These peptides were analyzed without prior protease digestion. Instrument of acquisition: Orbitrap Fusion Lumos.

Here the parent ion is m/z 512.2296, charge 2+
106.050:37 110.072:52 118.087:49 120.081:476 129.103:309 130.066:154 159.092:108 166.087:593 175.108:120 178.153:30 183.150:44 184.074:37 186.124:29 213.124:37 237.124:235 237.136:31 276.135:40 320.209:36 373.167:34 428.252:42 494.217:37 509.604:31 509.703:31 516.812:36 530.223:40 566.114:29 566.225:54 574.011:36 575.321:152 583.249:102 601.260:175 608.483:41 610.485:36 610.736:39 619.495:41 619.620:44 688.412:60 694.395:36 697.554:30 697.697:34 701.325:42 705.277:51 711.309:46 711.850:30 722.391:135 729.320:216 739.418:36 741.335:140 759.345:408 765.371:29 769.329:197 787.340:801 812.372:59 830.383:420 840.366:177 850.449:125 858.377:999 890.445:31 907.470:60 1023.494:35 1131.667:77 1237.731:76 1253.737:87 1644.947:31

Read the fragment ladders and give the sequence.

The precursor sits at m/z 512.2296 with charge 2+, so the neutral mass is 1022.445 Da.

y ladder, read from the C-terminal end, beginning with water plus a proton (19.018):
y1 166.087: +147.069 = F
y2 237.124: +71.037 = A
y(n) 765.371: +528.247 = residues left unassigned
Taking the last y ion from MH+ leaves 258.08 = possibly E + E

The b ladder begins at 1.007 (a proton) and is read from the N-terminus:
b(n) 530.223: +529.216 = residues left unassigned
b(n) 601.260: +71.037 = A
b(n) 787.340: +186.080 = W
b(n) 858.377: +71.037 = A
Mass difference, last b ion to MH+ minus H2O: 147.06 = F

b 530.223 plus y 765.371 differs from the neutral mass plus two protons by 271.13 = possibly D + R

Putting the steps together: [gap 258.08][gap 271.13]AWAF. This is not a full sequence.

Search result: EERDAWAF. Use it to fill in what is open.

258.08 = EE (calculated 258.085)
271.13 = RD (calculated 271.128)
Whole peptide: calculated 1022.446 Da, measured 1022.445.

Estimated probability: 99%
Fragment matches: [(858.377, "b7"), (787.340, "b6"), (166.087, "y1"), (120.081, "immonium F"), (830.383, "a7"), (759.345, "a6"), (237.124, "y2"), (769.329, "b6-18"), (840.366, "b7-18"), (601.260, "b5"), (159.092, "immonium W"), (583.249, "b5-18"), (530.223, "b4"), (765.371, "y6")]
Another precursor seems to contribute: KVAEFFQGV (2+, m/z 512.78): y1 118.087, y2 175.108, b4 428.252, b5 575.321, b6 722.391, b7 850.449, b8 907.470